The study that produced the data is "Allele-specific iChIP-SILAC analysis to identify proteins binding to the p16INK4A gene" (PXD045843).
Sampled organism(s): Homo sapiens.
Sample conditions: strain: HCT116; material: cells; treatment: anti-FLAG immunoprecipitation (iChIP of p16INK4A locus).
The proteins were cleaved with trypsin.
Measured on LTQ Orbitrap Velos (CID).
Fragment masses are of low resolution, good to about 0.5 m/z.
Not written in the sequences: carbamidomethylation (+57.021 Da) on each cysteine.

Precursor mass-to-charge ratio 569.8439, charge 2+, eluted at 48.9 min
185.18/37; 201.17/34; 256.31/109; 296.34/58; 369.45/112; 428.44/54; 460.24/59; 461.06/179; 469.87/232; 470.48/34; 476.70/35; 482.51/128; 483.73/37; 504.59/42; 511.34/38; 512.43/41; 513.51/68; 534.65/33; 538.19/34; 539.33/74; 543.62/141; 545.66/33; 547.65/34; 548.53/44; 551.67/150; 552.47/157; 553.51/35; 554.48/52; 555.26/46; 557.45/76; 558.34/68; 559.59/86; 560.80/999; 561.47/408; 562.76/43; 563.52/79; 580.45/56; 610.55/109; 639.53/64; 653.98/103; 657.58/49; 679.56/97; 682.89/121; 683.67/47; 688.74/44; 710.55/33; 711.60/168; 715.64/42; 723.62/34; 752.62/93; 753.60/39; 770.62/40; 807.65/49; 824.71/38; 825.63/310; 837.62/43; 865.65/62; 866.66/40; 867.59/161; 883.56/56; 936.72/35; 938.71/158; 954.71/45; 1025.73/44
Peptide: LSINTQLLAR[+10.0083]
Confidence in the match: 0.99
PTMs: a heavy SILAC label on R10
Precursor mass error: -1.1 ppm
Intensity explained: 55%
Backbone bonds with an ion: 9 of 9
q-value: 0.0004
Peak annotations: y1 185.18, b2 201.17, y2 256.31, b3-H2O 296.34, y3 369.45, b4 428.44, y8-H2O^2 461.06, y8^2 469.87, y4 482.51, b5-H2O 511.34, b5-NH3 512.43, y9^2 513.51, prec-H2O^2 560.80, y5 610.55, b6-H2O 639.53, b6 657.58, y6 711.60, b7-H2O 752.62, b7 770.62, y7-H2O 807.65, y7 825.63, b8-H2O 865.65, b9-H2O 936.72, y8 938.71, b9 954.71, y9 1025.73